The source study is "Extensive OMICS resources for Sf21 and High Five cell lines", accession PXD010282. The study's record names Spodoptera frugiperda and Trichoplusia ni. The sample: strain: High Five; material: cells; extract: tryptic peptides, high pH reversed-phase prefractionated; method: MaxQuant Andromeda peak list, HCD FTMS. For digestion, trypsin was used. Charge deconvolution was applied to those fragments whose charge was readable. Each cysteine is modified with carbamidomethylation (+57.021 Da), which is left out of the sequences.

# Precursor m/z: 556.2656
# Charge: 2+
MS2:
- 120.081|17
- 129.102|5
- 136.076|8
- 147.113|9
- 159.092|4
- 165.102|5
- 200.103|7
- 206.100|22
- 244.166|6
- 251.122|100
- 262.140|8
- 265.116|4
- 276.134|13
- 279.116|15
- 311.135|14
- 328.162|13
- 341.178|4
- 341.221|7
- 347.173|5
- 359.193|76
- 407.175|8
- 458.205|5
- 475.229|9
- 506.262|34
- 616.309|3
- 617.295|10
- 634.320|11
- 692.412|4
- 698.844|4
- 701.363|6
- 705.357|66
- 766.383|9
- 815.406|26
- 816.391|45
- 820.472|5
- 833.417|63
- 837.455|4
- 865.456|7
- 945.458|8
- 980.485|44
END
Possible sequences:
1. MFQAQFPDK, probability 0.99
Formula: C51H74N12O14S | Intensity explained: 83% | Cleavages seen: 8 of 8 | From protein: Ankyrin repeat and zinc finger domain-containing protein 1-like (LOC113501801, A0A7E5WDU0) | Location: 589-597 | Order not shown by the fragments: none
Ions assigned:
120.081,imm. F
129.102,y1-H2O
147.113,y1
200.103,internal QA
251.122,a2
262.140,y2
276.134,internal FQ
279.116,b2
328.162,internal QAQ
347.173,internal FQA
359.193,y3
407.175,b3
475.229,internal FQAQ
506.262,y4
616.309,y5-H2O
617.295,y5-NH3
634.320,y5
705.357,y6
815.406,y7-H2O
816.391,y7-NH3
833.417,y7
980.485,y8